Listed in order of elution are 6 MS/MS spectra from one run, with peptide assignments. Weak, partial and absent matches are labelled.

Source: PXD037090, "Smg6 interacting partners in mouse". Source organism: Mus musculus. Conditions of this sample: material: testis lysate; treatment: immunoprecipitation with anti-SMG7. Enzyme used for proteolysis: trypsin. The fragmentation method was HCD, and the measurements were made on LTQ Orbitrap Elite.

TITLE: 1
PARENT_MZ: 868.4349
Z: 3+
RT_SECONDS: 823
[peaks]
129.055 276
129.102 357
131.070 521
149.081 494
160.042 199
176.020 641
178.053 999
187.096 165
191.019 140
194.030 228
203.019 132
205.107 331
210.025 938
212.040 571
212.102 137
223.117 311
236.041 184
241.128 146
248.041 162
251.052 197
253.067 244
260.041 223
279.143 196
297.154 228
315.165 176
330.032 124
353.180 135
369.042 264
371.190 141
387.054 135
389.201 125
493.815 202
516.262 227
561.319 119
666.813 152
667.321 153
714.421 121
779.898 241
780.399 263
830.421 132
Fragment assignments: {"b(2)": 212.102, "y(12)++": 714.421, "y(22)+++": 830.421}
Leading candidate: NPSNSC(+57.02)DSGEKPVVTFKENIKPR 60%

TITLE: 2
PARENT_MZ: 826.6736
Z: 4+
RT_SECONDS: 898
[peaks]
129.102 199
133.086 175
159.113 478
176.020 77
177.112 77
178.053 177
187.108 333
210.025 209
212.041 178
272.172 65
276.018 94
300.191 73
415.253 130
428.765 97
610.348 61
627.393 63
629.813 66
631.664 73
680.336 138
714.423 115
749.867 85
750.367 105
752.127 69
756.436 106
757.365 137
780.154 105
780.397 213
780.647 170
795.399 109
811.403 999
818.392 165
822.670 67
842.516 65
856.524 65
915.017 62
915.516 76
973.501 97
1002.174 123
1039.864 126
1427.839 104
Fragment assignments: {"a(2)": 159.113, "b(2)": 187.108, "y(2)": 272.172, "b(3)": 300.191, "y(16)+++": 610.348, "y(5)": 627.393, "y(12)++": 714.423, "y(6)": 756.436, "y(28)++++": 780.154, "y(16)++": 915.017, "y(16)++ iso1": 915.516, "y(27)+++": 1002.174, "y(28)+++": 1039.864, "y(12)": 1427.839}
Leading candidate: SVLSTGRNPSNSC(+57.02)DSGEKPVVTFKENIKPR 60%

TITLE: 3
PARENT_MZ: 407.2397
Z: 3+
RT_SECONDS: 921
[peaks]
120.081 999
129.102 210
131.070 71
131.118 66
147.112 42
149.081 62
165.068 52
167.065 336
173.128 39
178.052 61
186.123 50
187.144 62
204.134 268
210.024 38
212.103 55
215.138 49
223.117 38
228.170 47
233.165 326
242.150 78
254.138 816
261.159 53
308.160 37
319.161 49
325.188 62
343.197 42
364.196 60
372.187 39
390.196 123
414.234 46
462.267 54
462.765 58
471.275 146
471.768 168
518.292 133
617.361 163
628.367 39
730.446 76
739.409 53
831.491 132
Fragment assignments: {"imm F": 120.081, "y(1)-H2O": 129.102, "y(1)": 147.112, "y(2)-H2O": 186.123, "int(TI-CO)": 187.144, "y(2)": 204.134, "int(TI)": 215.138, "int(VK)": 228.170, "a(2)": 233.165, "int(LQ)": 242.150, "b(2)": 261.159, "y(3)": 319.161, "int(LQT-H2O)": 325.188, "int(LQT)": 343.197, "y(4)-H2O": 372.187, "y(4)": 390.196, "int(VKAD)": 414.234, "y(9)-H2O++": 471.275, "y(9)-NH3++": 471.768, "y(5)": 518.292, "y(6)": 617.361, "y(7)": 730.446, "y(8)": 831.491}
Leading candidate: FLQTIVKADGK 99%
Monoisotopic mass: 1218.6972 Da
Precursor mass error: +0.0 ppm
Cleavages seen: 9 of 10
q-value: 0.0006
Protein match: Inositol 1,4,5-trisphosphate-gated calcium channel ITPR2 (Itpr2, Q9Z329)
Location: 1312-1322

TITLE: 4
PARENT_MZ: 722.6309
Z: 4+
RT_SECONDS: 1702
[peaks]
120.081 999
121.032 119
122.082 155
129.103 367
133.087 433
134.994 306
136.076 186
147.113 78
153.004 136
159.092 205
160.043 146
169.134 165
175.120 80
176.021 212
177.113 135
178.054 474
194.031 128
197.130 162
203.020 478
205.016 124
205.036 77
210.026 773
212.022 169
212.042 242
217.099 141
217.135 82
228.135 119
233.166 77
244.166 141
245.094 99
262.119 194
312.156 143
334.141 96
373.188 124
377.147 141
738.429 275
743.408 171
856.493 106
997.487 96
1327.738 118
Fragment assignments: {"imm F": 120.081, "y(1)-H2O": 129.103, "y(1)": 147.113, "imm W": 159.092, "y(2)": 244.166, "b(2)-NH3": 245.094, "b(2)": 262.119, "int(DPV)": 312.156, "int(PFQ)": 373.188, "b(3)": 377.147, "y(7)": 743.408, "y(8)": 856.493, "y(12)": 1327.738}
Leading candidate: FNDPVVQSDMKLWPFQVINEAGKPK 90%
Monoisotopic mass: 2886.4738 Da
Precursor mass error: +7.1 ppm
Cleavages seen: 7 of 24
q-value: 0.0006

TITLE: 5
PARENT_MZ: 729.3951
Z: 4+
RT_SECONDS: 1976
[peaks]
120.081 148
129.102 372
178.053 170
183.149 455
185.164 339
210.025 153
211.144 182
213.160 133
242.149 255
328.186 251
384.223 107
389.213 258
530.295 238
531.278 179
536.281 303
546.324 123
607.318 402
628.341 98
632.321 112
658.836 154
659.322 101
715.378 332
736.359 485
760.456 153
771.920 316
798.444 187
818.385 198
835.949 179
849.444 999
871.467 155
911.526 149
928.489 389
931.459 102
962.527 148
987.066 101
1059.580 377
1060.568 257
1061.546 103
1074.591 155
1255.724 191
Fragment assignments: {"imm F": 120.081, "y(1)-H2O": 129.102, "int(PI-CO)": 183.149, "int(PI)": 211.144, "int(QL)": 242.149, "y(4)": 389.213, "y(10)++": 530.295, "b(5)": 531.278, "y(5)": 536.281, "y(6)": 607.318, "b(6)": 632.321, "b(12)++": 658.836, "b(13)++": 715.378, "y(7)": 736.359, "b(14)++": 771.920, "b(8)": 818.385, "b(15)++": 835.949, "y(8)": 849.444, "b(16)++": 871.467, "b(17)++": 928.489, "y(9)": 962.527, "y(10)": 1059.580}
Leading candidate: KDSSITGELEKQLLQANPILEAFGNAK 99%
Monoisotopic mass: 2913.5448 Da
Precursor mass error: +2.2 ppm
Cleavages seen: 15 of 26
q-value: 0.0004
Protein match: Myosin-11 (Myh11, O08638)
Location: 206-232

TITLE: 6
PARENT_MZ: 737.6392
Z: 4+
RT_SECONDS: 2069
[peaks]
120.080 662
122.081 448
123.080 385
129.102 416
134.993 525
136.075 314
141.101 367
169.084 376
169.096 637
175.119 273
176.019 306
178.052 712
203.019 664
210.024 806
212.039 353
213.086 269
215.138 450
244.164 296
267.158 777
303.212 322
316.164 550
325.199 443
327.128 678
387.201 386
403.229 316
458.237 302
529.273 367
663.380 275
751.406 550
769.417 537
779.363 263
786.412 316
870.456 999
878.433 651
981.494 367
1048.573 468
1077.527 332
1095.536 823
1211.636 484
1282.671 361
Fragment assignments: {"imm F": 120.080, "imm Y": 136.075, "y(1)": 175.119, "a(2)": 215.138, "y(2)": 303.212, "int(PAF)": 316.164, "int(PDN)": 327.128, "int(PAFA)": 387.201, "int(PAFAA)": 458.237, "int(PAFAAA)": 529.273, "b(6)-H2O": 751.406, "b(6)": 769.417, "y(13)++": 786.412, "y(15)++": 870.456, "b(8)": 981.494, "y(8)": 1048.573, "b(9)-H2O": 1077.527, "b(9)": 1095.536, "y(9)": 1211.636, "y(10)": 1282.671}
Leading candidate: EILREQPDNIPAFAAAYFENLLEKR 90%
Monoisotopic mass: 2946.5240 Da
Precursor mass error: +1.3 ppm
Cleavages seen: 10 of 24
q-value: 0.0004
Protein match: Sperm surface protein Sp17 (Spa17, Q62252)
Location: 26-50